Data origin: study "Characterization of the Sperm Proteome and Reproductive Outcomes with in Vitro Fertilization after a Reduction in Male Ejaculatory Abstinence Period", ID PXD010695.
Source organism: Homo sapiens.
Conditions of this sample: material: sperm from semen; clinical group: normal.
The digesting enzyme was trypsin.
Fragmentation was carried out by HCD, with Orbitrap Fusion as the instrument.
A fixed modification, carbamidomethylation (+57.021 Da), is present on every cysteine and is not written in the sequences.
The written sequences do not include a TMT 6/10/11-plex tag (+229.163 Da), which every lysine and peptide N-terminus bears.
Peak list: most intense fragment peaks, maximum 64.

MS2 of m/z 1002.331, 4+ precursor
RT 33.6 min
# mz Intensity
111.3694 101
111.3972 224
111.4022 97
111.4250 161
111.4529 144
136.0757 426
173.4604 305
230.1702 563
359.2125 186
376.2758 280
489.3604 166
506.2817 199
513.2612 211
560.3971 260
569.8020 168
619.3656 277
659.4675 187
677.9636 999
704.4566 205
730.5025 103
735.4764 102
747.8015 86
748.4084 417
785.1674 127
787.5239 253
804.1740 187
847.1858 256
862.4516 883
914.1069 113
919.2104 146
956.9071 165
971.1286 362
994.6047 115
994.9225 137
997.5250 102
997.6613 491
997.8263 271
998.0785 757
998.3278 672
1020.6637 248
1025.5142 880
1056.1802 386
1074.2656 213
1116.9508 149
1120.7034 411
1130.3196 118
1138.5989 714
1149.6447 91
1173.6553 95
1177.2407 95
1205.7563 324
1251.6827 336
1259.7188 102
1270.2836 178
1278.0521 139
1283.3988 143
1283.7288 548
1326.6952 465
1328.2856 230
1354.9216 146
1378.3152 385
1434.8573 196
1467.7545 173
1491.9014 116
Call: EFLENYLLTDEGLEAVNKDKPLGAVALK
Conf.: 99%
Chemical formula: C172[13C]16H305N37[15N]4O53 | Matched intensity: 80% | Backbone bonds with an ion: 25 of 27 | Source protein: Maltose/maltodextrin-binding periplasmic protein (malE, P0AEX9) | Protein positions: 304-331 | Taxon: Escherichia coli | Precursor neutral mass: 4005.295 Da | Order not shown by the fragments: T9-D10, P21-L22
Peak labels:
mz,ion
136.0757,immonium Y
230.1702,whole tag
359.2125,b_1
376.2758,y_1
489.3604,y_2
506.2817,b_2
560.3971,y_3
619.3656,b_3
659.4675,y_4
677.9636,y_9 2+
704.4566,y_14 3+
730.5025,y_5
735.4764,y_10 2+
748.4084,b_4
785.1674,y_16 3+
787.5239,y_6
804.1740,y_17 3+
847.1858,y_18 3+
862.4516,b_5
914.1069,y_11 2+
919.2104,y_20 3+
956.9071,y_21 3+
971.1286,y_12 2+
994.6047,y_22 3+
997.5250,a_6
997.6613,y_8
997.8263,precursor-H2O 4+
998.0785,precursor-NH3 4+
998.3278,precursor-NH3 4+ isotope
1020.6637,y_13 2+
1025.5142,b_6
1056.1802,y_14 2+
1120.7034,y_15 2+
1138.5989,b_7
1149.6447,b_25 3+
1177.2407,y_16 2+
1205.7563,y_17 2+
1251.6827,b_8
1270.2836,y_18 2+
1326.6952,b_19 2+
1354.9216,y_9
1378.3152,y_20 2+
1434.8573,y_21 2+
1467.7545,b_10